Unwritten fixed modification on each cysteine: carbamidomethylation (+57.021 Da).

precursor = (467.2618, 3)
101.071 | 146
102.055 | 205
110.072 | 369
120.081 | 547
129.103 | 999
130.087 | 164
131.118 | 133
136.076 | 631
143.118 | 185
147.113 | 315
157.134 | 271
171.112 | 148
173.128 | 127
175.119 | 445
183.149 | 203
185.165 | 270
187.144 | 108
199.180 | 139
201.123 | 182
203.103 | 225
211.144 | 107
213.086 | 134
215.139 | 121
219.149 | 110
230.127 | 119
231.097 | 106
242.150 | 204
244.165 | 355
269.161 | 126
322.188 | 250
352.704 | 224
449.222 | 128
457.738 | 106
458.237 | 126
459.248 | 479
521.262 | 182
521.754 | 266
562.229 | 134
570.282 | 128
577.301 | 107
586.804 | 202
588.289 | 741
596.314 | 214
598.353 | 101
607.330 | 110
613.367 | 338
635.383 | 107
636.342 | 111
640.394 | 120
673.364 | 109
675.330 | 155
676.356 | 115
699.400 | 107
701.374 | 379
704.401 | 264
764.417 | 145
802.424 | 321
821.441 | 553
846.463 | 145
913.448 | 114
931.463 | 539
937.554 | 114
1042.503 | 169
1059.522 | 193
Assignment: KVLQETIEHFR [99%]
Elemental formula: C63H102N18O18; Theoretical neutral mass: 1398.7619 Da; Matched intensity: 42%; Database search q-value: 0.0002; Source protein: Flagellar biosynthesis protein FlhF (VC_2068, Q9KQD2); Residues: 406-416; Organism: Vibrio cholerae; Measured neutral mass: 1398.764 Da
Identified fragments: [(175.119, "y1"), (322.188, "y2"), (459.248, "y3"), (230.127, "y3++"), (588.289, "y4"), (701.374, "y5"), (802.424, "y6"), (931.463, "y7"), (1059.522, "y8"), (586.804, "y9++"), (636.342, "y10++"), (598.353, "b5"), (699.400, "b6"), (570.282, "y4-H2O"), (913.448, "y7-H2O"), (1042.503, "y8-NH3"), (521.262, "y8-H2O++"), (521.754, "y8-NH3++"), (211.144, "b2-NH3"), (101.071, "imm. Q"), (102.055, "imm. E"), (110.072, "imm. H"), (120.081, "imm. F")]

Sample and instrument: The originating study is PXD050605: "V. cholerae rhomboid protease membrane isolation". Taxonomy: Vibrio cholerae O1 biovar El Tor str. N16961. The proteins had been digested by trypsin. Instrument: Orbitrap Fusion Lumos.